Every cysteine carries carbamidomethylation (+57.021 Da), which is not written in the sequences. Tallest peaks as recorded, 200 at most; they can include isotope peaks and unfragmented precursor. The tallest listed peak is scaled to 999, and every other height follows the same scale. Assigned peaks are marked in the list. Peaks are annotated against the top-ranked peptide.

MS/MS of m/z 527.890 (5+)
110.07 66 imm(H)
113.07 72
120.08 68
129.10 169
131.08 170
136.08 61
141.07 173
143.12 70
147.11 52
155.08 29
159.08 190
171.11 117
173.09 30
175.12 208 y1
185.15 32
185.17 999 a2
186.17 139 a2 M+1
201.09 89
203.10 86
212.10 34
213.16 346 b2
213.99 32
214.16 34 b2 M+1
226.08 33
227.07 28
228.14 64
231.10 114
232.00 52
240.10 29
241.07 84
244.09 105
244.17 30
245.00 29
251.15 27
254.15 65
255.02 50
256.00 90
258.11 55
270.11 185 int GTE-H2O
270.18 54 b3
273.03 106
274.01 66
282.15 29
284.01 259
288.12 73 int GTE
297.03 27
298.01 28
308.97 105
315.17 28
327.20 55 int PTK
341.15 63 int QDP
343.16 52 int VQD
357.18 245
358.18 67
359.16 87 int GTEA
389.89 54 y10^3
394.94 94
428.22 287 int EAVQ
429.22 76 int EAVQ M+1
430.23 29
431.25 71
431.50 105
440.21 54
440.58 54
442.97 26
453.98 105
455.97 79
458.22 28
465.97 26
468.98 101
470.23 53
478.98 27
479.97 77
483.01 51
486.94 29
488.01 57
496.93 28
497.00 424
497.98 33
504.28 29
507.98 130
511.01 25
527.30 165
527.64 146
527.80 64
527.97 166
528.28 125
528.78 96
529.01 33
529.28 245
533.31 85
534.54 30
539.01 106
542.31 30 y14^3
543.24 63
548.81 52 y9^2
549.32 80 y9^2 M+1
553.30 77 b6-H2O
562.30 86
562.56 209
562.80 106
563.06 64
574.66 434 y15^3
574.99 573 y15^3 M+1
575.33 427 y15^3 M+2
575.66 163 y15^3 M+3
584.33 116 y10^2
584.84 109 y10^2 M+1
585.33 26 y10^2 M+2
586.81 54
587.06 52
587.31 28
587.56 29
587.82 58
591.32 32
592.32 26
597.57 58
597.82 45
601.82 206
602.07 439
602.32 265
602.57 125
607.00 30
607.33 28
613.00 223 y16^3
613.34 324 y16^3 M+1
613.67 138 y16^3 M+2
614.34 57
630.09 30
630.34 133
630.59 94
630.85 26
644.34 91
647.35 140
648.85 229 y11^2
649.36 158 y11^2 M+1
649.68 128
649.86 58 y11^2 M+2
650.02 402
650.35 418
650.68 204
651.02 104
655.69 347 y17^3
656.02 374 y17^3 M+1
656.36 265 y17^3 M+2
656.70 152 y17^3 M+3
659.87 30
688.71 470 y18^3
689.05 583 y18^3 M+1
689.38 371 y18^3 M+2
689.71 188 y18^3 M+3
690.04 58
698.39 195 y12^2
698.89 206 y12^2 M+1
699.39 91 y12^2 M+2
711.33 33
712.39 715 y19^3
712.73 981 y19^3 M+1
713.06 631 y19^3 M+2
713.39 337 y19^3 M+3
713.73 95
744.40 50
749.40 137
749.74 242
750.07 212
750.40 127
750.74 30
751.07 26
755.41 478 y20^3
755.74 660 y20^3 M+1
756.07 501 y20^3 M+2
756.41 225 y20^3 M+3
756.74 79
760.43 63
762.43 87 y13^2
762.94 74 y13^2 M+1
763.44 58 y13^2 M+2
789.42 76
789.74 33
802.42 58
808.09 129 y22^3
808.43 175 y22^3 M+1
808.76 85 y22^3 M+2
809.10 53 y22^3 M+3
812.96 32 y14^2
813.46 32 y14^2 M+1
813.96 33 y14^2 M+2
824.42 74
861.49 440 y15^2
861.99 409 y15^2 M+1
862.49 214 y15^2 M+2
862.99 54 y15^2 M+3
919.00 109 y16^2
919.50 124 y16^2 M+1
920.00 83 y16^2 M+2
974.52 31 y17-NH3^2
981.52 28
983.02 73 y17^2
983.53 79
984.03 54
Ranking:
#1 VLGTEAVQDPTKVEAHVRAQMAKR selected as M+1, weak, 45%
#2 VLGTEAVQ(deam)DPTKVEAHVRAQMAKR, weak, 45%
The extra dalton could be deamidation or an isotope peak.
Taxon: Homo sapiens
Precursor neutral mass: 2634.414 Da (M+1 peak)

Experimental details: In terms of species, the sample is from Homo sapiens. The proteins had been digested by trypsin. Fragmentation = HCD.